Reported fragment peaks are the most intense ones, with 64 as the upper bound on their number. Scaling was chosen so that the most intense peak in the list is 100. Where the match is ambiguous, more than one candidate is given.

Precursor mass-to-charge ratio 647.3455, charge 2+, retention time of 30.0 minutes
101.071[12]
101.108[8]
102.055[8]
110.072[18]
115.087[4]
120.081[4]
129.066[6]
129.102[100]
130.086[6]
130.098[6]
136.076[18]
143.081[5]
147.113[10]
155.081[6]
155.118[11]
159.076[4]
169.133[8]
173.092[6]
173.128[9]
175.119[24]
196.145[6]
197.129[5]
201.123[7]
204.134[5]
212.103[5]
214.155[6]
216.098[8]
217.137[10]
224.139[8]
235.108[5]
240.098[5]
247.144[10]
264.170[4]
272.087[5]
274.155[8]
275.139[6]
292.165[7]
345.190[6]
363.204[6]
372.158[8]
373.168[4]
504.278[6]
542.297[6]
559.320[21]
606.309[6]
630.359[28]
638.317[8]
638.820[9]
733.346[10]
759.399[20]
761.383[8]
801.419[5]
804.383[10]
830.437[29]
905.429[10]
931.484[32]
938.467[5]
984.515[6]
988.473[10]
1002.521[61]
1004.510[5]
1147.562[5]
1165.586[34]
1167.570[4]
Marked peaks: y1 +R 175.12; y5 559.32; y6 +A 630.36; y7 +E 759.40; y8 +A 830.44; y9 +T 931.48; y10 +A 1002.52; y11 +Y 1165.59; b2 +KY 292.17; b3 +A 363.20; y5-17 542.30; y10-18 984.52; b2-18 274.16; b2-17 275.14; b3-18 345.19; b10-18 988.47; a1 101.11; a2 264.17; internal AT-18 155.08; internal AT 173.09; internal SI-28 173.13; internal SI 201.12; internal YA 235.11; Imm-E 102.06; Imm-Y 136.08
Putative peptide: KYATAEAPSSIR, probability 99%
Mods: none; Elemental formula: C56H92N16O19; Intensity explained: 50%; Precursor neutral mass: 1292.676 Da; Order not shown by the fragments: P8-I11

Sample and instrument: Organism(s): Drosophila melanogaster. Protease: trypsin. The peptide ions were fragmented by HCD; the mass spectrometer was Q Exactive.